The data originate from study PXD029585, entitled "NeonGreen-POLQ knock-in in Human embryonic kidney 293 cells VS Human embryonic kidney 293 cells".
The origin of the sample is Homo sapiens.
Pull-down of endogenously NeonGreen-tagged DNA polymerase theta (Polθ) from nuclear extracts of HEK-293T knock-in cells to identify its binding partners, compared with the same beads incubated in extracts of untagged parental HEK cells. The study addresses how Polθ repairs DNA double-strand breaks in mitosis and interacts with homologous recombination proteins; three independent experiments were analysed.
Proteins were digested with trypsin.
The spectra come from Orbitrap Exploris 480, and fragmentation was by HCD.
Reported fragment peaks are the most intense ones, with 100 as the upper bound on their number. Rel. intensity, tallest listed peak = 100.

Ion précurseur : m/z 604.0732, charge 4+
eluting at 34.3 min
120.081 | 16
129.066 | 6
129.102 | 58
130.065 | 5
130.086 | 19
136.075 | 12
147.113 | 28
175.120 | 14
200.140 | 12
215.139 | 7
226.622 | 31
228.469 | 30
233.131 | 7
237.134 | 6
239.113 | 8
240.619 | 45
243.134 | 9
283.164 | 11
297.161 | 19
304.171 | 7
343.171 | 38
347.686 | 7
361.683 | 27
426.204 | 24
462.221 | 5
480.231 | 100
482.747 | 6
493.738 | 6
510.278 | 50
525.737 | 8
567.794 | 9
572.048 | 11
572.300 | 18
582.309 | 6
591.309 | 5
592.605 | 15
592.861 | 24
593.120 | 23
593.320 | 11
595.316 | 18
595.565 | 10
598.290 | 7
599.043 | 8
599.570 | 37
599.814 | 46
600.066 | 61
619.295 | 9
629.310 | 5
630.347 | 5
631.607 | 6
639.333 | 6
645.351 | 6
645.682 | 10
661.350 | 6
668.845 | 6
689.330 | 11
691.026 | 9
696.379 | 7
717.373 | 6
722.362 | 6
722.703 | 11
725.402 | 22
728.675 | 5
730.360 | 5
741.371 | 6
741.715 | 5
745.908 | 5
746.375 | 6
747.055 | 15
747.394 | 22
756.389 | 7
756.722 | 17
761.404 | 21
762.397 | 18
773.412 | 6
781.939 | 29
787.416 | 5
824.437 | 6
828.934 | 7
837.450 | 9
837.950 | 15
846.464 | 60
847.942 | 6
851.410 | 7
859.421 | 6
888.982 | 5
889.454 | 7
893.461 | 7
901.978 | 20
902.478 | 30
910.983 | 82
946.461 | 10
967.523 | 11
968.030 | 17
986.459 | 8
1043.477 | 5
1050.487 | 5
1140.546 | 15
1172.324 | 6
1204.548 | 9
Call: RADHLEELLEQHRRPTPSTK, probability 99%
Formula: C102H169N35O33
Precursor error: +0.6 ppm
Bond coverage: 11 of 19
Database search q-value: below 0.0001
Taxon: Homo sapiens
Precursor neutral mass: 2412.264 Da
Order taken from the database: R1-D3, E10-R14, P15-T16, P17-S18
Annotated peaks: 147.11 y1 | 630.35 y6 | 668.85 y11^2+ | 725.40 y12^2+ | 781.94 y13^2+ | 846.46 y14^2+ | 910.98 y15^2+ | 967.52 y16^2+ | 645.35 y16^3+ | 691.03 y17^3+ | 343.17 b3 | 480.23 b4 | 240.62 b4^2+ | 593.32 b5 | 297.16 b5^2+ | 722.36 b6 | 361.68 b6^2+ | 851.41 b7 | 426.20 b7^2+ | 482.75 b8^2+ | 595.32 b14^3+ | 661.35 b16^3+ | 722.70 b18^3+ | 756.39 b19^3+ | 129.10 y1-H2O | 130.09 y1-NH3 | 837.45 y14-H2O^2+ | 837.95 y14-NH3^2+ | 901.98 y15-H2O^2+ | 902.48 y15-NH3^2+ | 462.22 b4-H2O | 946.46 b8-H2O | 599.57 precursor-H2O^4+ | 599.81 precursor-NH3^4+ | 215.14 internal LE-CO | 243.13 internal LE | 600.07 precursor-NH3^4+ M+1 | 645.68 y16^3+ M+1 | 756.72 b19^3+ M+1 | 968.03 y16^2+ M+1